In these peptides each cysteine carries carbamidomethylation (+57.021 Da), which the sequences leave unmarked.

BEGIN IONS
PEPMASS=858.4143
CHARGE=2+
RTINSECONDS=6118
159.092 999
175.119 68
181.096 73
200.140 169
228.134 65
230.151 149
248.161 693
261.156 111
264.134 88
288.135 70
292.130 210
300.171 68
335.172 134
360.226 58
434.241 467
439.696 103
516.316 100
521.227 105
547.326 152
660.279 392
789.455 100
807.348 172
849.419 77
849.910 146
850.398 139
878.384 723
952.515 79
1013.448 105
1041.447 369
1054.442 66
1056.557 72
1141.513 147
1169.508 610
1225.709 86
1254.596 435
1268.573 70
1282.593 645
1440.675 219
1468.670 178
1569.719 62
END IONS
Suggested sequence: [+42.0106]-RNTMDFAYQLWTK [tentative, 45%]
Fragment assignments: y2 (248.161), y3 (434.241), y4 (547.326), y8 (1056.557), b5 (660.279), b6 (807.348), b7 (878.384), b7++ (439.696), b8 (1041.447), b8++ (521.227), b9 (1169.508), b10 (1282.593), b11 (1468.670), b12 (1569.719), y2-H2O (230.151), a8 (1013.448), a9 (1141.513), a10 (1254.596), a11 (1440.675), precursor-NH3++ (849.910), internal-YQ-CO (264.134), internal-WT (288.135), internal-YQ (292.130), internal-LW (300.171), imm W (159.092)

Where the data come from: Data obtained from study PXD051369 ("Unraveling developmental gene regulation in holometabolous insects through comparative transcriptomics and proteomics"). The specimen is from Bombyx mori. Sample details: material: whole animal; time: egg, freshly laid (white); stage: egg. Proteolysis: trypsin. Setup: Orbitrap Exploris 480, HCD.